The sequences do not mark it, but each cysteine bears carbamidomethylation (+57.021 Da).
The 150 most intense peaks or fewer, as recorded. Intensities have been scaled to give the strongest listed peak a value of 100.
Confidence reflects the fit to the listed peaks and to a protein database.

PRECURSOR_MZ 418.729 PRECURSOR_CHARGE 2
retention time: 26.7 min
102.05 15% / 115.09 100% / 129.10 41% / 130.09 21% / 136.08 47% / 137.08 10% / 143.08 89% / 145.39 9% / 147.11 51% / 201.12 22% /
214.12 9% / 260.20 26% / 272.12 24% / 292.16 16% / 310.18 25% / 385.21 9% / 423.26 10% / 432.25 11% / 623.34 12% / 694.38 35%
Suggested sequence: AAAAEIYK
Reliability: 99%
Alternative assignments: -
Modifications: none
Molecular formula: C38H61N9O12
Theoretical neutral mass: 835.4440 Da
Bonds covered: 5 of 7
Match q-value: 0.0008
Protein match: Small ribosomal subunit protein bS20 (rpsT, Q1LJ99)
Taxon: Cupriavidus metallidurans
Order not shown by the fragments: A4-E5
Ion assignments: imm E 102.05, a2 115.09, y1-H2O 129.10, y1-NH3 130.09, imm Y 136.08, imm Y iso1 137.08, b2 143.08, y1 147.11, b3 214.12, int. AAE 272.12, y2-H2O 292.16, y2 310.18, int. AAEI 385.21, y3 423.26, y5 623.34, y6 694.38

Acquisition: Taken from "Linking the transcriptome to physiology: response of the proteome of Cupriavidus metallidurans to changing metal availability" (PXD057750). Material from Cupriavidus metallidurans CH34 was analysed. Conditions of this sample: medium: Tris-buffered mineral salt medium with sodium gluconate. Peptides were generated by digestion with trypsin. Measured on Orbitrap Exploris 480 (HCD).